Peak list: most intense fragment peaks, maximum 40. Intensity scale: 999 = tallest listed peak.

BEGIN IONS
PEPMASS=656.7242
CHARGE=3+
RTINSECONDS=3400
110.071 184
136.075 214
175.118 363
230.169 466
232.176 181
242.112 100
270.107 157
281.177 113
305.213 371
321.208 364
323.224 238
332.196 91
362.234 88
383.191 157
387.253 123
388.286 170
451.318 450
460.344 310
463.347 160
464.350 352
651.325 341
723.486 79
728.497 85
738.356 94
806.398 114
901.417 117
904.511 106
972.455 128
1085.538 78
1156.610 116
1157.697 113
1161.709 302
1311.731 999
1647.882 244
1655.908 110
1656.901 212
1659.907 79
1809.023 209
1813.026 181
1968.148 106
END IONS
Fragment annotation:
136.075: imm Y
305.213: cleaved tag
362.234: b1
451.318: y1
651.325: b4
738.356: b5
901.417: b6
972.455: b7
1085.538: b8
1968.148: prec
Peptide call: [TMTpro]-GSSN[Deamidated]SYAIK[TMTpro]K[TMTpro] (strong)
Mods: a TMTpro tag on the N-terminus, deamidation on N4, a TMTpro tag on K9 and a TMTpro tag on K10
Chemical formula: C69[13C]21H149N15[15N]6O26
Monoisotopic mass: 1967.1509 Da
Precursor mass error: -0.1 ppm
Matched intensity: 23%
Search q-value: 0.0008
Species: Mus musculus
Precursor neutral mass: 1967.151 Da

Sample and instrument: The origin of the sample is Mus musculus. Recorded for this sample: material: chondrocytes; extract: total protein (unenriched); fraction: 11. The protease here was trypsin. Analysis was carried out on Orbitrap Fusion Lumos.